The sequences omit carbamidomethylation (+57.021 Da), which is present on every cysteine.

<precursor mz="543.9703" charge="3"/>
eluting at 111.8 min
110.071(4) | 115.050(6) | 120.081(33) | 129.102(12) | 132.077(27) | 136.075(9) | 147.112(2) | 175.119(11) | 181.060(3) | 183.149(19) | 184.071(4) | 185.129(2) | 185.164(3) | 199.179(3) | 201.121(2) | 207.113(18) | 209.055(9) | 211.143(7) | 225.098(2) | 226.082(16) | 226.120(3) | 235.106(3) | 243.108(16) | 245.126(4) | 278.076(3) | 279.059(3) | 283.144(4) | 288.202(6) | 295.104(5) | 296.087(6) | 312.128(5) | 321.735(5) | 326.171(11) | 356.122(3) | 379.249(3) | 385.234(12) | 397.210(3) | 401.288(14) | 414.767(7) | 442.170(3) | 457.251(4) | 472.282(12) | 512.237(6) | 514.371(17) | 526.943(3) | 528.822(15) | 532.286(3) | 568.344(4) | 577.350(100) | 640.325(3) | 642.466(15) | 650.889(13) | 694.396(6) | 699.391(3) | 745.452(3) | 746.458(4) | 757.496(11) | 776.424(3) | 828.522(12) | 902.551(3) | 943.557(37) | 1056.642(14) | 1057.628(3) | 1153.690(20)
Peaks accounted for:
y1: 175.119
y2: 288.202
y3: 401.288
y4: 514.371
y5: 642.466
y5++: 321.735
y6: 757.496
y6++: 379.249
y7: 828.522
y7++: 414.767
y8: 943.557
y8++: 472.282
y9: 1056.642
y9++: 528.822
y10: 1153.690
y10++: 577.350
y11++: 650.889
y12++: 694.396
b2: 243.108
y10-H2O++: 568.344
b2-H2O: 225.098
b2-NH3: 226.082
b3-H2O: 312.128
internal PL-CO: 183.149
internal SF-CO: 207.113
internal PL: 211.143
internal SF: 235.106
internal FP: 245.126
internal PLD: 326.171
internal PLDA: 397.210
internal PLDAD: 512.237
internal PLDADK: 640.325
immonium F: 120.081
Assignment: NQSFPLDADKILLR
Reliability: almost certain, 99%
Mods: none; Molecular formula: C73H120N20O22; Calculated monoisotopic mass: 1628.8886 Da; Matched intensity: 75%; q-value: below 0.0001; Source protein: Phospholipid-transporting ATPase IC (Atp8b1, Q148W0); Protein positions: 283-296; Species: Mus musculus; Observed mass: 1628.889 Da

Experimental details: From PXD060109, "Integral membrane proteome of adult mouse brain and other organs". The biological source of the sample is Mus musculus. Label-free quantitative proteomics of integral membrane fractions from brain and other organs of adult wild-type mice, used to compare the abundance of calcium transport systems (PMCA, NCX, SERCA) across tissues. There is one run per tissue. Sample conditions: genotype: wild type; material: intestine; extract: integral membrane fraction (carbonate-extracted); time: adult. The proteins were cleaved with trypsin.